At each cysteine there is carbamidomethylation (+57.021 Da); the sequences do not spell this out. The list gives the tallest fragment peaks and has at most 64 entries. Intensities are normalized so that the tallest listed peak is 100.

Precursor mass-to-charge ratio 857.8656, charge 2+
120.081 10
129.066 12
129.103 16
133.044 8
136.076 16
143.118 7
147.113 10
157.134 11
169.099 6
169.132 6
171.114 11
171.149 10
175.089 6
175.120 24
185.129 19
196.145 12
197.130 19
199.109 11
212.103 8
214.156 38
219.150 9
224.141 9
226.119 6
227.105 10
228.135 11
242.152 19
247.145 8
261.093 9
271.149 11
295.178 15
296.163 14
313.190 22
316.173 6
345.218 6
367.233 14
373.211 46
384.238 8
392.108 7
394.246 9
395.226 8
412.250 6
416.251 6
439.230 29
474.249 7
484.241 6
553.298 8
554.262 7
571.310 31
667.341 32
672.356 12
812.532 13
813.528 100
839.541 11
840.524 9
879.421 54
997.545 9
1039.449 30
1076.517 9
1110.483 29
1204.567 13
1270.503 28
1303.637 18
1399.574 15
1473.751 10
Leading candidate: LAMECACPDIDTYR, 99%
Modified residues: only the fixed ones
Molecular formula: C70H111N19O25S3
Monoisotopic mass: 1713.7161 Da
Precursor error: +0.3 ppm
Protein: Indolethylamine N-methyltransferase (Inmt, P40936)
Taxon: Mus musculus
Labelled peaks:
  175.120 y1 +R
  439.230 y3 +TY
  554.262 y4 +D
  667.341 y5 +I
  879.421 y7 +PD
  1039.449 y8 +C
  1110.483 y9 +A
  1270.503 y10 +C
  1399.574 y11 +E
  185.129 b2 +LA
  316.173 b3 +M
  157.134 a2
  392.108 internal CAC
  133.044 immonium C(cam)
  136.076 immonium Y

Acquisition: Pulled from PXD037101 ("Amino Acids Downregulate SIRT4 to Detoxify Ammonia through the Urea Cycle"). The sample was prepared from Mus musculus. Sample details: material: liver; extract: carbamyl-lysine peptide immunoenrichment. Proteolytic enzyme: trypsin. Which instrument and fragmentation? Orbitrap Fusion Lumos and HCD.